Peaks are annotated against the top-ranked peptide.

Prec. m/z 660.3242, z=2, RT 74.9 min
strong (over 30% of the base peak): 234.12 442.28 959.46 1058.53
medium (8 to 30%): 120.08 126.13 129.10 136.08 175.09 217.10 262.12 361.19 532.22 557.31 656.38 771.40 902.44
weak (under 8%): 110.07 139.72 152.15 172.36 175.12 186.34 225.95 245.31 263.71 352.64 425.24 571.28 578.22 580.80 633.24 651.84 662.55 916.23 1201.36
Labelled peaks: 175.12 y1+ +R, 442.28 y4+ +PVA, 557.31 y5+ +D, 656.38 y6+ +V, 771.40 y7+ +D, 902.44 y8+ +M, 959.46 y9+ +G, 1058.53 y10+ +V, 262.12 b2+ +NF, 361.19 b3+ +V, 532.22 b5-NH3+, 234.12 a2+, 120.08 imm(F)
Shortlist: {"NFVGMDVDPVAR": 0.99}
Calculated monoisotopic mass: 1318.6340 Da
Matched intensity: 73%
Bonds covered: 8 of 11
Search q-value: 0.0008
Precursor neutral mass: 1318.634 Da
Order not fixed by the main ion series: N1-F2, P9-A11

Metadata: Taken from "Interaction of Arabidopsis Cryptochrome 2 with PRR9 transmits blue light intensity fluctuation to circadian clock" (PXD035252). Taxon: Arabidopsis thaliana. Conditions of this sample: genotype: PRR9:PRR9-GFP transgenic; material: seedlings; treatment: blue light 40 µmol m-2 s-1; time: 5 h blue light from ZT0 (ZT5); medium: MS medium with 3% sucrose; extract: GFP-Trap immunoprecipitation of PRR9-GFP, on-bead trypsin digest. Proteolytic enzyme: trypsin. Which instrument and fragmentation? Orbitrap Fusion Lumos and HCD.